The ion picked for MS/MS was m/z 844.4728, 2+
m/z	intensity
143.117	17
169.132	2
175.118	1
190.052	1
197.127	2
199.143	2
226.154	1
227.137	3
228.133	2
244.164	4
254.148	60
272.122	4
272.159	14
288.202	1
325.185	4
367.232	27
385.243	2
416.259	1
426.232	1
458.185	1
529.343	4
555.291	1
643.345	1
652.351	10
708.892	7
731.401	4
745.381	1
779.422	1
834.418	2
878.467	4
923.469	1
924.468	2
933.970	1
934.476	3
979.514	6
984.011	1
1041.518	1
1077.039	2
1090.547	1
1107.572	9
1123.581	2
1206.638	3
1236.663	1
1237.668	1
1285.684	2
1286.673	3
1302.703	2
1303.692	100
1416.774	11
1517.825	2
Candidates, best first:
- ASILNTWISLKQADK, 0.60
Peak annotations:
143.117	17	unassigned
169.132	2	unassigned
175.118	1	unassigned
190.052	1	unassigned
197.127	2	unassigned
199.143	2	unassigned
226.154	1	unassigned
227.137	3	unassigned
228.133	2	int. LN
244.164	4	a3
254.148	60	b3-H2O
272.122	4	unassigned
272.159	14	b3
288.202	1	unassigned
325.185	4	unassigned
367.232	27	b4-H2O
385.243	2	b4
416.259	1	unassigned
426.232	1	unassigned
458.185	1	unassigned
529.343	4	unassigned
555.291	1	unassigned
643.345	1	y11-H2O++
652.351	10	y11++
708.892	7	y12++
731.401	4	unassigned
745.381	1	unassigned
779.422	1	unassigned
834.418	2	unassigned
878.467	4	unassigned
923.469	1	unassigned
924.468	2	unassigned
933.970	1	unassigned
934.476	3	unassigned
979.514	6	unassigned
984.011	1	unassigned
1041.518	1	unassigned
1077.039	2	unassigned
1090.547	1	unassigned
1107.572	9	unassigned
1123.581	2	unassigned
1206.638	3	unassigned
1236.663	1	unassigned
1237.668	1	unassigned
1285.684	2	y11-H2O
1286.673	3	y11-NH3
1302.703	2	unassigned
1303.692	100	y11
1416.774	11	y12
1517.825	2	unassigned

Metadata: The specimen is from Homo sapiens. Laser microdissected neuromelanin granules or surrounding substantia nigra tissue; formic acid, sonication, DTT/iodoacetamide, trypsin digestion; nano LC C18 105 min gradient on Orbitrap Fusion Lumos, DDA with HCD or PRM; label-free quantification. Protease used: trypsin. Fragment spectra were generated by HCD and measured on Orbitrap Fusion Lumos.